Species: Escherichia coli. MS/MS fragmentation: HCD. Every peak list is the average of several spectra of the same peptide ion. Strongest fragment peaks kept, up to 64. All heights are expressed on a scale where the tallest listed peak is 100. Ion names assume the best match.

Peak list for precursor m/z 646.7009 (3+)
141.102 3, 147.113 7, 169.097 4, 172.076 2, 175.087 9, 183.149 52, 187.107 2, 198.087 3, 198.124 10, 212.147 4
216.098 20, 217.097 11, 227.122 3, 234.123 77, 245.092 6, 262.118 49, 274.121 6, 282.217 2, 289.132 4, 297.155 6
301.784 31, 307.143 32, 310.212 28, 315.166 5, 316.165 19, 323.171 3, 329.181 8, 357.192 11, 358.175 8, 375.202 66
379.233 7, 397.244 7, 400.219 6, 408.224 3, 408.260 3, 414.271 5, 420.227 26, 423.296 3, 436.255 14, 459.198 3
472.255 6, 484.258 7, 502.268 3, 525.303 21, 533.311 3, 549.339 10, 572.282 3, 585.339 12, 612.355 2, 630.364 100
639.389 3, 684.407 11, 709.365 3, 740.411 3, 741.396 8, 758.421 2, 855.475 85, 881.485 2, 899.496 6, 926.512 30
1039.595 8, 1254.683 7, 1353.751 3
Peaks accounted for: 141.10 (int. AP-CO) | 147.11 (y1) | 169.10 (int. AP) | 187.11 (int. VS) | 198.09 (int. SQ-H2O) | 216.10 (int. SQ) | 234.12 (a2) | 245.09 (b2-NH3) | 262.12 (b2) | 274.12 (int. LC(+57.02)) | 289.13 (y2-H2O) | 297.16 (int. APQ) | 307.14 (y2) | 310.21 (int. PIV) | 315.17 (int. VSQ) | 323.17 (int. PQP) | 329.18 (int. SQI) | 357.19 (b3-H2O) | 358.18 (b3-NH3) | 375.20 (b3) | 397.24 (int. PIVS) | 400.22 (int. SQIA) | 420.23 (y3) | 423.30 (int. LPIV) | 436.26 (int. PQPI) | 472.26 (b4) | 484.26 (int. PILC(+57.02)) | 525.30 (int. PIVSQ) | 533.31 (y4) | 549.34 (int. PQPIL) | 585.34 (b5) | 630.36 (y5) | 684.41 (b6) | 709.37 (int. PQPILC(+57.02)) | 741.40 (y6-NH3) | 758.42 (y6) | 855.48 (y7) | 881.49 (b8-H2O) | 899.50 (b8) | 926.51 (y8) | 1039.60 (y9) | 1254.68 (y11) | 1353.75 (y12)
Candidate: NFLPIVSQIAPQPILC(+57.02)K
P(correct): 0.99
Not ruled out: nothing close
Mods: carbamidomethylation on C16 | Molecular formula: C90H148N22O23S | Calculated monoisotopic mass: 1937.0808 Da | Intensity explained: 80% | Cleavages seen: 14 of 16 | Protein's organism: Escherichia coli | Residues whose order the peaks leave open: N1-F2, S7-Q8